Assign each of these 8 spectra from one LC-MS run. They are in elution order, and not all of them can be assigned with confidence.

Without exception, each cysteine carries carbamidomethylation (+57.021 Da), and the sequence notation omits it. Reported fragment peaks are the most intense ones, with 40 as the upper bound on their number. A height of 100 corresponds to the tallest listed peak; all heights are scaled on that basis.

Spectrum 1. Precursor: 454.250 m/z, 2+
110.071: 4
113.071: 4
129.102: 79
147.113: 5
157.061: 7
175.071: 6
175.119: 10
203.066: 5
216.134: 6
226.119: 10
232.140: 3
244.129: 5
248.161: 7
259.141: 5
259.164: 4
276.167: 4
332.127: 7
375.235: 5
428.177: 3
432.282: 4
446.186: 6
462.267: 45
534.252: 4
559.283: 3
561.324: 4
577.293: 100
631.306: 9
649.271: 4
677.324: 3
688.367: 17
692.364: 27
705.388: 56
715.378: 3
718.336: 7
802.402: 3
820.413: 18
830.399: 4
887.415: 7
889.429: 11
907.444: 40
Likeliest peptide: SKMEAITK - fairly confident, 90%
Order not fixed by the main ion series: S1-K2, A5-I6
Annotation:
110.071: 4 "?"
113.071: 4 "?"
129.102: 79 "y1-H2O"
147.113: 5 "y1"
157.061: 7 "?"
175.071: 6 "?"
175.119: 10 "?"
203.066: 5 "?"
216.134: 6 "b2"
226.119: 10 "?"
232.140: 3 "?"
244.129: 5 "?"
248.161: 7 "y2"
259.141: 5 "?"
259.164: 4 "?"
276.167: 4 "?"
332.127: 7 "?"
375.235: 5 "?"
428.177: 3 "?"
432.282: 4 "y4"
446.186: 6 "?"
462.267: 45 "?"
534.252: 4 "?"
559.283: 3 "?"
561.324: 4 "y5"
577.293: 100 "?"
631.306: 9 "?"
649.271: 4 "?"
677.324: 3 "?"
688.367: 17 "?"
692.364: 27 "y6"
705.388: 56 "?"
715.378: 3 "?"
718.336: 7 "?"
802.402: 3 "?"
820.413: 18 "?"
830.399: 4 "?"
887.415: 7 "?"
889.429: 11 "?"
907.444: 40 "?"

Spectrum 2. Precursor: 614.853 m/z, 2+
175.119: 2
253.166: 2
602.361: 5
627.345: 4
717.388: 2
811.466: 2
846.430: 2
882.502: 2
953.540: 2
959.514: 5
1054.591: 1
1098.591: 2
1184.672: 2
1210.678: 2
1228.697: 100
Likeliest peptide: LRIEDALAATR - confident, 99%
Order not fixed by the main ion series: L1-R2, A6-L7
Annotation:
175.119: 2 "y1"
253.166: 2 "b2-NH3"
602.361: 5 "y6"
627.345: 4 "b5"
717.388: 2 "y7"
811.466: 2 "b7"
846.430: 2 "y8"
882.502: 2 "b8"
953.540: 2 "b9"
959.514: 5 "y9"
1054.591: 1 "b10"
1098.591: 2 "y10-NH3"
1184.672: 2 "?"
1210.678: 2 "?"
1228.697: 100 "precursor"

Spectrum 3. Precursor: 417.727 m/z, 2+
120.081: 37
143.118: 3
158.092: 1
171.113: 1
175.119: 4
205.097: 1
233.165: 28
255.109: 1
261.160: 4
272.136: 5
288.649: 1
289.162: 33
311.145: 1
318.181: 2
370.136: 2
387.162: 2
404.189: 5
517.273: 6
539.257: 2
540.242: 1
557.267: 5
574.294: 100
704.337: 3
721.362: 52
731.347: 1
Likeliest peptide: LFGLDNR - confident, 99%
Order not fixed by the main ion series: none
Annotation:
120.081: 37 "imm(F)"
143.118: 3 "internal GL-CO"
158.092: 1 "y1-NH3"
171.113: 1 "internal GL"
175.119: 4 "y1"
205.097: 1 "internal FG"
233.165: 28 "a2"
255.109: 1 "?"
261.160: 4 "b2"
272.136: 5 "y2-NH3"
288.649: 1 "?"
289.162: 33 "y2"
311.145: 1 "?"
318.181: 2 "b3"
370.136: 2 "?"
387.162: 2 "y3-NH3"
404.189: 5 "y3"
517.273: 6 "y4"
539.257: 2 "?"
540.242: 1 "?"
557.267: 5 "y5-NH3"
574.294: 100 "y5"
704.337: 3 "y6-NH3"
721.362: 52 "y6"
731.347: 1 "?"

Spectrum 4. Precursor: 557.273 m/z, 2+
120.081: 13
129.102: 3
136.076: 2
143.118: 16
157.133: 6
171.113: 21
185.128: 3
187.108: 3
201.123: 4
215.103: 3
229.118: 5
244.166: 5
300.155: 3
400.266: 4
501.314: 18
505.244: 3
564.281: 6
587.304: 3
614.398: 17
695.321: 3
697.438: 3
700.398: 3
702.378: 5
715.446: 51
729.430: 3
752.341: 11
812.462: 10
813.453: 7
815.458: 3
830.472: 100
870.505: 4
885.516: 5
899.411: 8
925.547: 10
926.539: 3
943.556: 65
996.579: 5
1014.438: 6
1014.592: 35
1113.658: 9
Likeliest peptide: NSFFLPNM(+15.99)K - tentative, 60%
Annotation:
120.081: 13 "imm(F)"
129.102: 3 "y1-H2O"
136.076: 2 "?"
143.118: 16 "?"
157.133: 6 "?"
171.113: 21 "?"
185.128: 3 "?"
187.108: 3 "?"
201.123: 4 "?"
215.103: 3 "?"
229.118: 5 "?"
244.166: 5 "?"
300.155: 3 "?"
400.266: 4 "?"
501.314: 18 "?"
505.244: 3 "y4"
564.281: 6 "?"
587.304: 3 "?"
614.398: 17 "?"
695.321: 3 "?"
697.438: 3 "?"
700.398: 3 "?"
702.378: 5 "?"
715.446: 51 "?"
729.430: 3 "?"
752.341: 11 "?"
812.462: 10 "?"
813.453: 7 "?"
815.458: 3 "?"
830.472: 100 "?"
870.505: 4 "?"
885.516: 5 "?"
899.411: 8 "?"
925.547: 10 "?"
926.539: 3 "?"
943.556: 65 "?"
996.579: 5 "?"
1014.438: 6 "?"
1014.592: 35 "?"
1113.658: 9 "?"
Likely also present: VDFGMGCLSK [z=2] - b2 (215.103); y5 (564.281); y6 (695.321); y7 (752.341); y8 (899.411); y9 (1014.438)

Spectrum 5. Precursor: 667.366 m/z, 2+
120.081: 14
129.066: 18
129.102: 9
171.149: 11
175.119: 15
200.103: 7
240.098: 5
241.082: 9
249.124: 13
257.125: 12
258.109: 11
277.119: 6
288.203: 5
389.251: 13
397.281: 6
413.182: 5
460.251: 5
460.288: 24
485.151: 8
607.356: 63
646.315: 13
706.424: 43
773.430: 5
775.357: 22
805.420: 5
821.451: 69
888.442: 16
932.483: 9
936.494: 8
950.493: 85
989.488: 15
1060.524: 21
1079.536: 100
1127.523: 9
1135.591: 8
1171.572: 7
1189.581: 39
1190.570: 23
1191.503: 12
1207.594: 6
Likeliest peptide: VVAQYLQQAWK - fairly confident, 90%
Order not fixed by the main ion series: A3-Q4, L6-K11
Annotation:
120.081: 14 "?"
129.066: 18 "?"
129.102: 9 "y1-H2O"
171.149: 11 "a2"
175.119: 15 "?"
200.103: 7 "?"
240.098: 5 "?"
241.082: 9 "?"
249.124: 13 "?"
257.125: 12 "?"
258.109: 11 "?"
277.119: 6 "?"
288.203: 5 "?"
389.251: 13 "?"
397.281: 6 "?"
413.182: 5 "?"
460.251: 5 "?"
460.288: 24 "?"
485.151: 8 "?"
607.356: 63 "?"
646.315: 13 "?"
706.424: 43 "?"
773.430: 5 "y6"
775.357: 22 "?"
805.420: 5 "?"
821.451: 69 "?"
888.442: 16 "?"
932.483: 9 "?"
936.494: 8 "y7"
950.493: 85 "?"
989.488: 15 "?"
1060.524: 21 "?"
1079.536: 100 "?"
1127.523: 9 "?"
1135.591: 8 "y9"
1171.572: 7 "?"
1189.581: 39 "?"
1190.570: 23 "?"
1191.503: 12 "?"
1207.594: 6 "?"

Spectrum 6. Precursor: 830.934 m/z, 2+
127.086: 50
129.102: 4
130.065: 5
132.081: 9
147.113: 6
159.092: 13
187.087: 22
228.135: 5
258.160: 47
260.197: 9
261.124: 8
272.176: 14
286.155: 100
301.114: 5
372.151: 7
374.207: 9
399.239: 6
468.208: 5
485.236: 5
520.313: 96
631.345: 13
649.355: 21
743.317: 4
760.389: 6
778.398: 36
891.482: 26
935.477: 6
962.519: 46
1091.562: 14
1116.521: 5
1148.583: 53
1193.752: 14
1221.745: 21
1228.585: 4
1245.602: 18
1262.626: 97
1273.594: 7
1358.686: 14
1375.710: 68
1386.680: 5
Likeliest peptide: VWINGEAIEEPYLK - confident, 99%
Order not fixed by the main ion series: V1-W2, P11-Y12
Annotation:
127.086: 50 "?"
129.102: 4 "y1-H2O"
130.065: 5 "?"
132.081: 9 "?"
147.113: 6 "y1"
159.092: 13 "imm(W)"
187.087: 22 "?"
228.135: 5 "internal IN"
258.160: 47 "a2"
260.197: 9 "y2"
261.124: 8 "internal PY"
272.176: 14 "?"
286.155: 100 "b2"
301.114: 5 "internal NGE"
372.151: 7 "internal NGEA"
374.207: 9 "internal PYL"
399.239: 6 "b3"
468.208: 5 "?"
485.236: 5 "?"
520.313: 96 "y4"
631.345: 13 "y5-H2O"
649.355: 21 "y5"
743.317: 4 "?"
760.389: 6 "y6-H2O"
778.398: 36 "y6"
891.482: 26 "y7"
935.477: 6 "?"
962.519: 46 "y8"
1091.562: 14 "y9"
1116.521: 5 "?"
1148.583: 53 "y10"
1193.752: 14 "?"
1221.745: 21 "?"
1228.585: 4 "?"
1245.602: 18 "y11-NH3"
1262.626: 97 "y11"
1273.594: 7 "?"
1358.686: 14 "y12-NH3"
1375.710: 68 "y12"
1386.680: 5 "?"

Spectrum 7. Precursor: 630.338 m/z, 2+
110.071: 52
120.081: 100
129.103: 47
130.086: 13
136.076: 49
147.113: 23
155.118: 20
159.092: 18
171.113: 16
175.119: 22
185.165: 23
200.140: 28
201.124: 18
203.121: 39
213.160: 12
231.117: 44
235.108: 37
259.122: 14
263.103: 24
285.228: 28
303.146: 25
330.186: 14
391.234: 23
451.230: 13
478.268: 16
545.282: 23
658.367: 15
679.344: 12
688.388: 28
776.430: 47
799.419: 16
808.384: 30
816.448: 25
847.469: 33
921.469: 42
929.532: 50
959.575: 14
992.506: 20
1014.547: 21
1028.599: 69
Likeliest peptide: LGPALEDIFER - confident, 99%
Order not fixed by the main ion series: L1-G2, D7-I8, F9-E10
Annotation:
110.071: 52 "?"
120.081: 100 "imm(F)"
129.103: 47 "?"
130.086: 13 "?"
136.076: 49 "?"
147.113: 23 "?"
155.118: 20 "?"
159.092: 18 "?"
171.113: 16 "b2"
175.119: 22 "y1"
185.165: 23 "?"
200.140: 28 "?"
201.124: 18 "?"
203.121: 39 "?"
213.160: 12 "?"
231.117: 44 "?"
235.108: 37 "?"
259.122: 14 "?"
263.103: 24 "?"
285.228: 28 "?"
303.146: 25 "?"
330.186: 14 "?"
391.234: 23 "?"
451.230: 13 "y3"
478.268: 16 "?"
545.282: 23 "y9^2+"
658.367: 15 "?"
679.344: 12 "y5"
688.388: 28 "?"
776.430: 47 "?"
799.419: 16 "?"
808.384: 30 "y6"
816.448: 25 "?"
847.469: 33 "?"
921.469: 42 "y7"
929.532: 50 "?"
959.575: 14 "?"
992.506: 20 "y8"
1014.547: 21 "?"
1028.599: 69 "?"

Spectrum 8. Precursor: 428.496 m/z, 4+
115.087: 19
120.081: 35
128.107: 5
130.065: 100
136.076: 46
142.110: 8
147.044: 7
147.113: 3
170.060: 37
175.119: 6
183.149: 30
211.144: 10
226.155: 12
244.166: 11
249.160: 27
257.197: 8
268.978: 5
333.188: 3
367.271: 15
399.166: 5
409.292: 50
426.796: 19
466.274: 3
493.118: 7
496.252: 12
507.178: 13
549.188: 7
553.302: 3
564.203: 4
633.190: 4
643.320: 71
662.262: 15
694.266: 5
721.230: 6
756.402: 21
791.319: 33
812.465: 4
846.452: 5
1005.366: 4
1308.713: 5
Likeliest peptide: RKEEVLGFFTFLPK - tentative, 60%
Annotation:
115.087: 19 "?"
120.081: 35 "imm(F)"
128.107: 5 "?"
130.065: 100 "?"
136.076: 46 "?"
142.110: 8 "?"
147.044: 7 "?"
147.113: 3 "y1"
170.060: 37 "?"
175.119: 6 "?"
183.149: 30 "?"
211.144: 10 "?"
226.155: 12 "y2-H2O"
244.166: 11 "y2"
249.160: 27 "?"
257.197: 8 "?"
268.978: 5 "?"
333.188: 3 "?"
367.271: 15 "?"
399.166: 5 "?"
409.292: 50 "?"
426.796: 19 "?"
466.274: 3 "?"
493.118: 7 "?"
496.252: 12 "?"
507.178: 13 "?"
549.188: 7 "?"
553.302: 3 "?"
564.203: 4 "?"
633.190: 4 "?"
643.320: 71 "?"
662.262: 15 "?"
694.266: 5 "?"
721.230: 6 "?"
756.402: 21 "?"
791.319: 33 "?"
812.465: 4 "b7"
846.452: 5 "?"
1005.366: 4 "?"
1308.713: 5 "?"

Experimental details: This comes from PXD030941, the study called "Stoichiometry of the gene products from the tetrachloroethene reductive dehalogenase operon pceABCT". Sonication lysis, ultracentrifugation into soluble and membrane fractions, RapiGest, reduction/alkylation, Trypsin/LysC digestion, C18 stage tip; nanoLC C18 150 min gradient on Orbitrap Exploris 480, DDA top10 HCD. Protein digestion was performed with trypsin. What were the spectra measured on? Orbitrap Exploris 480.